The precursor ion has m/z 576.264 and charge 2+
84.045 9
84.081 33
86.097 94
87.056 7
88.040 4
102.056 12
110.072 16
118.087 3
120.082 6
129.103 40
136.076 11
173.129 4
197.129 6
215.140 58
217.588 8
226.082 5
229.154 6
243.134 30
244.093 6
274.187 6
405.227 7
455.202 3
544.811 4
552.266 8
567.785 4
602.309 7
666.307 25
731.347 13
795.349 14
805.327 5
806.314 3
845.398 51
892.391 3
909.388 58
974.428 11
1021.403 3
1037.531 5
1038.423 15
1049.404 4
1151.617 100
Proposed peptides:
#1 LENENM(ox)MRV, probability 0.95
Mods: oxidation on M6 | Molecular formula: C45H78N14O17S2 | Monoisotopic mass: 1150.5111 Da | Bond coverage: 8 of 8 | Protein: Formin-like protein 3 (FMNL3, Q8IVF7) | Taxon: Homo sapiens | Observed mass: 1150.513 Da
Peaks accounted for:
| m/z | ion |
|---|---|
| 118.087 | y1 |
| 274.187 | y2 |
| 405.227 | y3 |
| 552.266 | y4 |
| 666.307 | y5 |
| 795.349 | y6 |
| 909.388 | y7 |
| 455.202 | y7^2 |
| 1038.423 | y8 |
| 243.134 | b2 |
| 602.309 | y5-CH4SO |
| 731.347 | y6-CH4SO |
| 845.398 | y7-CH4SO |
| 1021.403 | y8-NH3 |
| 215.140 | a2 |
| 226.082 | internal-EN-H2O |
| 244.093 | internal-EN |
| 84.045 | immonium E-H2O |
| 86.097 | immonium L/I |
| 87.056 | immonium N |
| 102.056 | immonium E |

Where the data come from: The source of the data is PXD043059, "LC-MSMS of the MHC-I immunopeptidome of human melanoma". This one is from Homo sapiens. The sample: extract: MHC class I immunoprecipitated peptides. Proteolytic digestion was not part of the sample preparation. Data were collected on orbitrap.